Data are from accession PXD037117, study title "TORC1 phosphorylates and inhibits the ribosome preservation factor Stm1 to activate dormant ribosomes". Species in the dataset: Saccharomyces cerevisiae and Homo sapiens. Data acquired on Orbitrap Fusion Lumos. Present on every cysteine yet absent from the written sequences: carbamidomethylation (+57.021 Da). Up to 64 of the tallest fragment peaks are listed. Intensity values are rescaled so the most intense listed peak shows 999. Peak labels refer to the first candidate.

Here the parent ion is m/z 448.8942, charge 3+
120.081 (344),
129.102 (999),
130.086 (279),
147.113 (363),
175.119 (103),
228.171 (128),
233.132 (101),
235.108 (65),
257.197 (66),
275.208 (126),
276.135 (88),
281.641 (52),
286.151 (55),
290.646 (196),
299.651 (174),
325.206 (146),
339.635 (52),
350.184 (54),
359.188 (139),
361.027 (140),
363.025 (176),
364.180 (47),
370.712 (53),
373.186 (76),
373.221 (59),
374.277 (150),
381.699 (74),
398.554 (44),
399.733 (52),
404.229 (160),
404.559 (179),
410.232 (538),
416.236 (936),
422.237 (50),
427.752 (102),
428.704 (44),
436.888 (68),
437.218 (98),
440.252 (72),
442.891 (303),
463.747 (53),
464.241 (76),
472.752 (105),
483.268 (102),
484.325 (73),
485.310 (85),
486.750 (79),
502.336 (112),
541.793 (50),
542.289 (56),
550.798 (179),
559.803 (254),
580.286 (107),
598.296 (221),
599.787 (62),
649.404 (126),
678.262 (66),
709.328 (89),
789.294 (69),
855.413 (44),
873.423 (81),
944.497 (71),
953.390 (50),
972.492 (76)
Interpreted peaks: 120.081 -> imm F, 129.102 -> y1-18, 130.086 -> y1-17, 147.113 -> y1, 228.171 -> VK internal, 257.197 -> y2-18, 275.208 -> y2, 276.135 -> FQ internal, 286.151 -> b2, 299.651 -> b5-98(2+), 325.206 -> y5(2+), 339.635 -> b5-18(2+), 373.186 -> b6-98(2+), 374.277 -> y3, 416.236 -> p-98(3+), 437.218 -> b7-98(2+), 442.891 -> p-18(3+), 483.268 -> b4-98, 484.325 -> y4-18, 485.310 -> y4-17, 486.750 -> b8-98(2+), 502.336 -> y4, 550.798 -> b9-98(2+), 598.296 -> b5-98, 599.787 -> b9(2+), 649.404 -> y5, 678.262 -> b5-18, 873.423 -> b7-98, 953.390 -> b7-18, 972.492 -> b8-98
Peptide candidates:
  ERS[Phospho]KDFQVKK: secure
Modified residues: phosphorylation on S3 | Formula: C55H94N17O20P | Monoisotopic mass: 1343.6599 Da | Neutral mass: 1343.661 Da